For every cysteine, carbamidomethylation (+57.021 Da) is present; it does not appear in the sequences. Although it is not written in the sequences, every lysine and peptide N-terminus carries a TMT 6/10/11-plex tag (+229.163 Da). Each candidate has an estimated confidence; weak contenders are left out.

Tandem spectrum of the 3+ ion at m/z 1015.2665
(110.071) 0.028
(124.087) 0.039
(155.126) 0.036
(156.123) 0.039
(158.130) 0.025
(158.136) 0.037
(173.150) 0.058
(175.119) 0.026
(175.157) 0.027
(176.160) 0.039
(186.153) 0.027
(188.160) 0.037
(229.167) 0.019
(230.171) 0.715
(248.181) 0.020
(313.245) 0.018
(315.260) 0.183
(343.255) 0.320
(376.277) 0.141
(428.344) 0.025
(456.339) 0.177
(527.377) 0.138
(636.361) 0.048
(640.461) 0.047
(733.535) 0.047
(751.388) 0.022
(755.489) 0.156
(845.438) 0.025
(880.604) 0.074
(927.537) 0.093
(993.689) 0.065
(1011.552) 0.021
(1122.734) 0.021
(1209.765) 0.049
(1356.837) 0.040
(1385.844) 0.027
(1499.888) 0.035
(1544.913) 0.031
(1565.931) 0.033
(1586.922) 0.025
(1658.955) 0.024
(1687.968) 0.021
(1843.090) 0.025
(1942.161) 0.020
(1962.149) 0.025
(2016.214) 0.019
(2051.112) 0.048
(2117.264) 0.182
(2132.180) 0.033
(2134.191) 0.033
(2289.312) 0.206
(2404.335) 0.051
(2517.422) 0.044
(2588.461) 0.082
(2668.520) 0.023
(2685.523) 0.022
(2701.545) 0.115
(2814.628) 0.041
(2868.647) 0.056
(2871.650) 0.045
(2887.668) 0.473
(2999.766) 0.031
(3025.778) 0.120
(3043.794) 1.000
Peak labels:
- y1+ +K, 376.277
- y2+ +K, 733.535
- y3+ +F, 880.604
- y4+ +I, 993.689
- y5+ +E, 1122.734
- y6+ +S, 1209.765
- y7+ +F, 1356.837
- y9+ +ST, 1544.913
- y10+ +N, 1658.955
- y11+ +K, 2016.214
- y12+ +T, 2117.264
- y14+ +GD, 2289.312
- y15+ +D, 2404.335
- y16+ +L, 2517.422
- y17+ +A, 2588.461
- y18+ +I, 2701.545
- b1+ +I, 343.255
- b2+ +I, 456.339
- b3+ +A, 527.377
- b4+ +L, 640.461
- b5+ +D, 755.489
- b7+ +GD, 927.537
- b9+ +TK, 1385.844
- b10+ +N, 1499.888
- b11+ +S, 1586.922
- b12+ +T, 1687.968
- b15+ +FSE, 2051.112
- b18+ +IFK, 2668.520
- a1+, 315.260
- a2+, 428.344
- precursor+, 3043.794
- whole tag, 230.171
Best hit: IIALDGDTKNSTFSEIFKK [99%]
Formula: C128[13C]16H235N27[15N]4O39 | Calculated mass: 3042.7777 Da | Precursor error: +0.0 ppm | Intensity explained: 73% | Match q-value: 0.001 | Protein: Transketolase (TKT, P29401) | Taxon: Homo sapiens | Measured neutral mass: 3042.778 Da | Order not fixed by the main ion series: G6-D7

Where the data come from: Sampled organism(s): Homo sapiens. Sample details: strain: iPSC line with NKX2-1 GFP and SFTPC tdTomato reporters; material: iPSC-derived alveolar epithelial type 2 cells; genotype: doxycycline-inducible KRAS G12D in AAVS1; extract: whole proteome; tmt mix: doxycycline vs vehicle. Proteins were proteolysed with trypsin. Mass spectrometer used: Q Exactive HF-X. The peak lists were processed by MaxQuant, which moves fragments of known charge to their 1+ m/z.